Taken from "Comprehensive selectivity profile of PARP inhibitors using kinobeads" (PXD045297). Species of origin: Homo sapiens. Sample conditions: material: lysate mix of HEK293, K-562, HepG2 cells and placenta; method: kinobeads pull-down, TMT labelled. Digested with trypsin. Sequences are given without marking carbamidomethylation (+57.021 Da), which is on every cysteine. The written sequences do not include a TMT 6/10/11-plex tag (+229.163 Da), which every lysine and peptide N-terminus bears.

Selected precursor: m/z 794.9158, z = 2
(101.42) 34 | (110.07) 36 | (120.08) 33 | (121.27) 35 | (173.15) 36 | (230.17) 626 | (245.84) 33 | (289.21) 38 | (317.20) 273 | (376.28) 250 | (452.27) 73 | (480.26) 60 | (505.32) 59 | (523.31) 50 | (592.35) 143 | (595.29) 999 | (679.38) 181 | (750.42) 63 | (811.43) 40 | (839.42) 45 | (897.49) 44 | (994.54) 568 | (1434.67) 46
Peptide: SYDPFASSEK
Probability: 0.99
Modifications: only the fixed ones; Molecular formula: C66[13C]8H111N13[15N]2O23; Monoisotopic mass: 1587.8186 Da; Intensity explained: 92%; From protein: Inositol polyphosphate multikinase (IPMK, Q8NFU5); Protein's organism: Homo sapiens; Neutral mass: 1587.817 Da
Peak identities: imm(F) at 120.08; whole tag at 230.17; a1 at 289.21; b1 at 317.20; y1 at 376.28; a2 at 452.27; b2 at 480.26; y2 at 505.32; y3 at 592.35; b3 at 595.29; y4 at 679.38; y5 at 750.42; b5 at 839.42; y6 at 897.49; y7 at 994.54